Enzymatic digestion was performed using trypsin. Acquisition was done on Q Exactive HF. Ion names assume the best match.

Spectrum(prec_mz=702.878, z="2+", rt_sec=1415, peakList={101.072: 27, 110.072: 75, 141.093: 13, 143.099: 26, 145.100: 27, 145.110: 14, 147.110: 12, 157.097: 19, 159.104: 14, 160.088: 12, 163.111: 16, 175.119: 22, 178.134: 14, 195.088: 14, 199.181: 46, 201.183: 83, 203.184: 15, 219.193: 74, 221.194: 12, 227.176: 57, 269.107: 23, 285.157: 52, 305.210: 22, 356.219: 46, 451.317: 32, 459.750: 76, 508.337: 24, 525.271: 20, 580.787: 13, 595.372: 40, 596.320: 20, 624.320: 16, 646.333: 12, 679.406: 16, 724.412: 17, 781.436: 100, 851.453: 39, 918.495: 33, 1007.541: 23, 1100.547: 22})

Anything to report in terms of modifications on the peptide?
Yes. Reportable: an iTRAQ 8-plex tag on K10.

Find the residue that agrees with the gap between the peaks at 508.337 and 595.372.
The gap equals 87.035 and corresponds to serine (S), which has a residue mass of 87.032.

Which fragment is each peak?
y1 451.317 | y2 508.337 | y3 595.372 | y4 724.412 | y5 781.436 | y6 918.495 | y6²⁺ 459.750 | y7²⁺ 525.271 | y9²⁺ 646.333 | b2 227.176 | b3 356.219 | b5 624.320 | y8-H2O²⁺ 580.787 | a2 199.181 | a5 596.320 | internal-HG 195.088 | internal-MH 269.107 | imm(H) 110.072

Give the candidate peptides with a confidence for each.
- LLEMHGESGK(itraq8) (99%)

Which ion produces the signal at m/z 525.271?
Ion y7²⁺ is the peak at m/z 525.271: the last 7 residues (MHGESGK), charge 2+.

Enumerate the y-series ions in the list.
y1, y2, y3, y4, y5, y6, y7 and y9.